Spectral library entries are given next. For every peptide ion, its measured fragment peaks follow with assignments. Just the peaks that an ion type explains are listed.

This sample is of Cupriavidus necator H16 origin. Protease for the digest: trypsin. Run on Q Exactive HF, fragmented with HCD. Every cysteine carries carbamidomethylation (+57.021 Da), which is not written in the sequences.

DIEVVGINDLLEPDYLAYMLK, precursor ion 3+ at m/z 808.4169
171.113 4 "internal GI"
185.092 5 "internal PD-CO"
199.181 2 "internal LL-CO"
201.124 79 "a2"
213.087 14 "internal PD"
215.139 3 "internal IE-CO"
227.175 3 "internal LL"
228.134 2 "internal IN"
229.118 45 "b2"
230.077 9 "internal ND"
243.134 9 "internal IE"
256.165 3 "internal VVG"
260.197 8 "y2"
285.156 3 "internal GIN"
328.186 3 "internal EVV"
340.150 3 "b3-H2O"
342.202 4 "internal IEV"
343.161 16 "internal IND"
358.161 61 "b3"
366.149 3 "internal AYM"
376.150 9 "internal PDY"
385.208 3 "internal EVVG"
391.237 9 "y3"
400.183 10 "internal GIND"
429.234 4 "a4"
439.218 3 "b4-H2O"
456.246 6 "internal INDL"
457.229 40 "b4"
479.232 2 "internal LAYM"
489.234 5 "internal PDYL"
554.300 17 "y4"
556.298 15 "b5"
557.287 28 "y9^2+"
560.272 10 "internal PDYLA"
595.310 4 "b6-H2O"
613.319 14 "b6"
625.338 21 "y5"
708.393 2 "b7-H2O"
723.333 11 "internal PDYLAY"
726.405 10 "b7"
738.424 13 "y6"
823.417 3 "b8-NH3"
840.446 5 "b8"
901.485 19 "y7"
955.472 9 "b9"
1016.513 15 "y8"
1051.532 3 "b10-NH3"
1068.557 7 "b10"
1113.565 100 "y9"
1224.595 9 "y10-H2O"
1242.608 31 "y10"
1355.693 20 "y11"
1468.773 3 "y12"
1583.793 2 "y13"
1697.844 3 "y14"
Est. probability: 99%

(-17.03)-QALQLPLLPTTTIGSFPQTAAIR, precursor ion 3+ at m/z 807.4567
171.113 2 "internal IG"
175.119 8 "y1"
181.097 2 "internal PT-H2O"
183.149 13 "internal LP-CO"
199.108 3 "internal PT"
211.144 34 "internal LP"
214.155 3 "internal LQ-CO"
226.119 3 "internal PQ"
242.150 38 "internal LQ"
268.166 14 "a3"
282.145 5 "internal PTT-H2O"
288.203 3 "y2"
296.160 39 "b3"
300.156 2 "internal PTT"
313.187 28 "internal ALQ"
324.228 21 "internal LPL"
359.240 5 "y3"
370.210 2 "y7-NH3^2+"
378.722 14 "y7^2+"
396.224 12 "a4"
401.203 5 "internal PTTT"
424.219 98 "b4"
430.277 3 "y4"
437.311 3 "internal LPLL"
452.254 3 "y8^2+"
509.308 5 "a5"
514.287 6 "internal PTTTI"
519.293 2 "b5-H2O"
520.278 2 "b5-NH3"
522.327 2 "internal PLLPT"
531.325 8 "y5"
537.303 50 "b5"
623.377 2 "internal PLLPTT"
634.357 3 "b6"
659.388 4 "y6"
739.409 2 "y7-NH3"
747.440 6 "b7"
756.436 100 "y7"
771.917 3 "y15-H2O^2+"
780.922 12 "y15^2+"
837.468 6 "y16^2+"
860.525 5 "b8"
903.505 17 "y8"
942.533 7 "y18^2+"
990.536 23 "y9"
999.074 2 "y19^2+"
999.579 2 "y19^2+ iso1"
1029.546 3 "y10-H2O"
1047.558 93 "y10"
1160.642 19 "y11"
1261.691 11 "y12"
1362.738 6 "y13"
1463.789 5 "y14"
1542.827 4 "y15-H2O"
1560.839 37 "y15"
1673.931 2 "y16"
Est. probability: 99%

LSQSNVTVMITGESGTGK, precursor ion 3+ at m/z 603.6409
129.102 23 "y1-H2O"
130.086 8 "y1-NH3"
147.113 16 "y1"
159.077 8 "internal TG"
173.129 15 "a2"
186.124 7 "y2-H2O"
187.072 5 "internal GE"
187.108 6 "y2-NH3"
187.145 6 "internal IT-CO"
197.128 8 "internal IT-H2O"
201.124 17 "b2"
204.135 12 "y2"
215.139 8 "internal IT"
216.099 6 "internal SQ"
217.137 21 "internal MI-CO"
245.132 6 "internal MI"
305.182 9 "y3"
311.172 5 "b3-H2O"
346.180 5 "internal MIT"
362.203 14 "y4"
368.679 5 "y8^2+"
449.236 22 "y5"
512.250 5 "b5-H2O"
530.260 5 "b5"
578.275 8 "y6"
611.316 7 "b6-H2O"
629.328 9 "b6"
635.299 68 "y7"
712.361 14 "b7-H2O"
718.342 7 "y8-H2O"
730.375 8 "b7"
736.347 100 "y8"
811.434 15 "b8-H2O"
812.425 10 "b8-NH3"
829.445 17 "b8"
831.431 5 "y9-H2O"
849.432 39 "y9"
942.482 6 "b9-H2O"
960.483 12 "b9"
962.461 5 "y10-H2O"
980.473 23 "y10"
Est. probability: 99%